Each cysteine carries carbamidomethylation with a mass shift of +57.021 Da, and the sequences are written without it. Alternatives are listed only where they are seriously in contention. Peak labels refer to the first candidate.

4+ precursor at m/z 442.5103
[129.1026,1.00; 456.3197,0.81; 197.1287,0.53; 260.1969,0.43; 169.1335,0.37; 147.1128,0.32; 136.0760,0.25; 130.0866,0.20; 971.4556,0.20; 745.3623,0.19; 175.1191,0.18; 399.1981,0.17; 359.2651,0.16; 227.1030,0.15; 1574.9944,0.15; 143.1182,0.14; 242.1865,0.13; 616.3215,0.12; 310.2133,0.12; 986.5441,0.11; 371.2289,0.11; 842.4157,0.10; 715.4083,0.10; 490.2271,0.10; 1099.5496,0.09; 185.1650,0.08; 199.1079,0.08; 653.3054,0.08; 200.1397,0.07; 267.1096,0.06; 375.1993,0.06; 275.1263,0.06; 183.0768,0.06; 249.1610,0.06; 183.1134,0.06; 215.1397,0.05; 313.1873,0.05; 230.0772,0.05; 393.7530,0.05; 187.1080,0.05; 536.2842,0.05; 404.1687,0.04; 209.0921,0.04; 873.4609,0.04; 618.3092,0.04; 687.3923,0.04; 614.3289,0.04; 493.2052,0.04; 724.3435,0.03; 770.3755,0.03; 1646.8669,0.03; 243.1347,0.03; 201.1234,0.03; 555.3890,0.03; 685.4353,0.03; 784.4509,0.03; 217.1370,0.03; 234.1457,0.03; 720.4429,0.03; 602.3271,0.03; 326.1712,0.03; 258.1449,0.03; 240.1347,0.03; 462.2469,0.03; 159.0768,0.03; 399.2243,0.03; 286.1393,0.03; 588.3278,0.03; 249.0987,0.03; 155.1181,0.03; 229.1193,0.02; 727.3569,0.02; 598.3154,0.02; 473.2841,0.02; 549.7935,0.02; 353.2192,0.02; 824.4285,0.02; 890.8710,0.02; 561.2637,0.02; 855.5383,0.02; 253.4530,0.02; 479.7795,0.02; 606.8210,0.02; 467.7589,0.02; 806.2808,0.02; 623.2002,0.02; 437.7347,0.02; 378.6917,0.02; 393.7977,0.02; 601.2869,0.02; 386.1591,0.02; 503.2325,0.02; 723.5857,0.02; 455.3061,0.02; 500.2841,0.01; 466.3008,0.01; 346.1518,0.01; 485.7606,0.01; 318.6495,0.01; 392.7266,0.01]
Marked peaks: 129.1026 -> y1-18; 456.3197 -> y4; 260.1969 -> y2; 147.1128 -> y1; 130.0866 -> y1-17; 359.2651 -> y3; 242.1865 -> b2; 310.2133 -> PVI internal; 986.5441 -> b8; 371.2289 -> b3; 404.1687 -> HHE internal; 493.2052 -> HEPE internal; 555.3890 -> y5; 234.1457 -> b4-17(2+); 720.4429 -> b6; 326.1712 -> PEV internal; 598.3154 -> b10-17(2+); 353.2192 -> b3-18; 606.8210 -> b10(2+); 386.1591 -> HHE-18 internal; 503.2325 -> VHHE internal; 466.3008 -> b4-18
Call: IKEIVHHEPEVPVIK (99%)
Modified residues: none
Molecular formula: C82H135N21O22
Intensity explained: 43%
Backbone bonds with an ion: 9 of 14
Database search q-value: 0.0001
Species: Schistosoma mansoni
Order not shown by the fragments: I1-K2, I4-H6, H7-E8, P9-E10

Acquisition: The specimen is from Schistosoma mansoni. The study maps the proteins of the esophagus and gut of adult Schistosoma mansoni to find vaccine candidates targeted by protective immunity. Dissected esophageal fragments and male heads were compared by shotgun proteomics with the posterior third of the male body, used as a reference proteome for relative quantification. Sample conditions: material: esophageal fragment; time: adult, 45 days after mouse infection. The sample was digested using trypsin.